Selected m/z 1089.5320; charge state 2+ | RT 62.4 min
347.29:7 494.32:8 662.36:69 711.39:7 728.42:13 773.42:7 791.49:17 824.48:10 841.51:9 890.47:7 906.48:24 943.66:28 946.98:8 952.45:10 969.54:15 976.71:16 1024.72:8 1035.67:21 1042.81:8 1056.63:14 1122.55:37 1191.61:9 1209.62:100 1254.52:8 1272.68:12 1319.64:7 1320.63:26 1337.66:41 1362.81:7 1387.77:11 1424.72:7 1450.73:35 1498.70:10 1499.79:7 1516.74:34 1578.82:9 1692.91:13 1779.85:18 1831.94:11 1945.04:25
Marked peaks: {"y_3+ +ISK": 347.29, "y_4+ +F": 494.32, "y_6+ +PA": 662.36, "y_7+ +E": 791.49, "y_8+ +D": 906.48, "y_9+ +E": 1035.67, "y_10+ +S": 1122.55, "y_11+ +S": 1209.62, "y_12+ +Q": 1337.66, "y_13+ +L": 1450.73, "y_14+ +Q": 1578.82, "y_15+ +N": 1692.91, "y_16+ +S": 1779.85, "y_16++": 890.47, "y_17++ +L": 946.98, "b_7+": 728.42, "b_8+ +L": 841.51, "b_9+ +Q": 969.54, "b_10+ +S": 1056.63, "b_12+ +SE": 1272.68, "b_13+ +D": 1387.77, "b_14+ +E": 1516.74, "b_17+ +PAF": 1831.94, "b_18+ +I": 1945.04, "y_7-H2O+": 773.42, "y_11-H2O+": 1191.61, "y_12-H2O+": 1319.64, "y_12-NH3+": 1320.63, "b_7-NH3+": 711.39, "b_8-NH3+": 824.48, "b_9-NH3+": 952.45, "b_12-H2O+": 1254.52, "b_14-H2O+": 1498.70}
Peptide candidates:
#1 N[Deamidated]GLLSNQLQSSEDEPAFISK: 98%
Elemental formula: C93H148N24O36
Calculated mass: 2177.0488 Da
Precursor error: +0.3 ppm
Explained intensity: 89%
Backbone bonds with an ion: 15 of 19
Species: Mus musculus
Observed mass: 2177.049 Da

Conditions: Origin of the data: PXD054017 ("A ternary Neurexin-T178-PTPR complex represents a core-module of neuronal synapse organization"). Species listed for the study: Mus musculus and Rattus norvegicus. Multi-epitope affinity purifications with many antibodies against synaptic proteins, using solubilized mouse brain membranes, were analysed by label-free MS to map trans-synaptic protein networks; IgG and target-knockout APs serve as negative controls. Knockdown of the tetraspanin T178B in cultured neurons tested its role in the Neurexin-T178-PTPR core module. Brain or neuron membrane fractions solubilized in CL-91, affinity-purified, run briefly on SDS-PAGE, lanes cut in two sections, in-gel trypsin digest; nanoLC C18, acetic acid/acetonitrile gradient, Orbitrap Elite (CID top10) or Q Exactive HF-X (HCD top25), positive mode. The peptides result from digestion with trypsin. Fragmentation: CID. Fragments were measured at unit resolution, so match them within 0.5 m/z.